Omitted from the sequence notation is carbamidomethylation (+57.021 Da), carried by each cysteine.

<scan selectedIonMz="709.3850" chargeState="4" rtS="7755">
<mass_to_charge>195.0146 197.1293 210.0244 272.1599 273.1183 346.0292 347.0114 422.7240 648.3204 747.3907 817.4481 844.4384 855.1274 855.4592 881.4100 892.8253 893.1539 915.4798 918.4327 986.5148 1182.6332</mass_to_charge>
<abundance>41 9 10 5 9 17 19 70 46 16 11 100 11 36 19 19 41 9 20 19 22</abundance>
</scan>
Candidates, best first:
#1 SALNSAVVEKVEAKPEPVAAPVVEDASK (confidence 0.90)
Elemental formula: C124H208N32O43
Calculated mass: 2833.5073 Da
Explained intensity: 69%
Bonds covered: 8 of 27
Source protein: ATP-binding protein Uup (uup, Q88L06)
Protein's organism: Pseudomonas putida
Precursor neutral mass: 2833.511 Da
Peaks accounted for:
int(PV): 197.1293
b3: 272.1599
int(NSA): 273.1183
y8 2+: 422.7240
y6: 648.3204
y7: 747.3907
y8: 844.4384
y25 3+: 855.1274
y26 3+: 892.8253
y26 3+ isotope: 893.1539
y9: 915.4798
y10: 986.5148
y12: 1182.6332

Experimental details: The sample analysed here came from Pseudomonas putida KT2440. Sample conditions: strain: PaW85 (KT2440 isogenic); material: whole cells; genotype: rluA deletion; medium: M9 glucose + casamino acids; time: mid-log phase. The protease used was trypsin. Which instrument? LTQ Orbitrap XL.